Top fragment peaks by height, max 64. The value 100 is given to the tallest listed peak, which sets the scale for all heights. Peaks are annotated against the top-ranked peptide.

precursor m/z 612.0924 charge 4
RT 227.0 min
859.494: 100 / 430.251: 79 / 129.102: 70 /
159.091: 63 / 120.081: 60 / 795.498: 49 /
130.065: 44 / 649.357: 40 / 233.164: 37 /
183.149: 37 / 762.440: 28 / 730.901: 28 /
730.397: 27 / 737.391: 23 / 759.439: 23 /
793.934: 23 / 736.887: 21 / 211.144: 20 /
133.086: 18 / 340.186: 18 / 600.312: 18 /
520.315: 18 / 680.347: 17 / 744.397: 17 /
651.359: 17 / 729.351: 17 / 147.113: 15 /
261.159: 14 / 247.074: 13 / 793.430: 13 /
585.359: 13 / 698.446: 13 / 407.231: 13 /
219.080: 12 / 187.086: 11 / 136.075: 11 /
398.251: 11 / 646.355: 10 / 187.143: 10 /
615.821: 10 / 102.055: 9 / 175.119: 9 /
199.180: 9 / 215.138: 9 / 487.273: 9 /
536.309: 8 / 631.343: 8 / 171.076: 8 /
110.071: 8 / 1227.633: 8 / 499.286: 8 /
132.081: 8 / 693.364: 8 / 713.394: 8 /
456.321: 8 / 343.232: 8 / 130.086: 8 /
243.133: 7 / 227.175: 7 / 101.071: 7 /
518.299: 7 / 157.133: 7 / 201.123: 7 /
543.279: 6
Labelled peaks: 101.071 imm. Q, 102.055 imm. E, 120.081 imm. F, 129.102 y1-H2O, 130.086 y1-NH3, 147.113 y1, 159.091 imm. W, 183.149 int(PL-CO), 211.144 int(PL), 215.138 int(LE-CO), 233.164 a2, 243.133 int(LE), 261.159 b2, 340.186 int(PLE), 343.232 y3-CH4SO, 398.251 y7-CH4SO++, 407.231 y3, 430.251 y7++, 456.321 y4-CH4SO, 499.286 int(LKEQ), 518.299 b4, 520.315 y4, 585.359 y5-CH4SO, 631.343 y5-H2O, 646.355 b5, 649.357 y5, 651.359 b11++, 698.446 y6-CH4SO, 744.397 b12++, 759.439 b6, 762.440 y6, 793.934 b13++, 795.498 y7-CH4SO, 859.494 y7
Rank 1: FLKEQIKLDEGWVPLEIM[Oxidation]IK
Match confidence: high, 99%
Could also be: none
Calculated mass: 2444.3389 Da; Mass error: +0.6 ppm; Explained intensity: 68%; Species: Homo sapiens; Precursor neutral mass: 2444.340 Da

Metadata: This sample is of Homo sapiens origin. Sample details: material: cell line; strain: OVCA433. Peptides were produced with trypsin as the protease. Frag. method: HCD.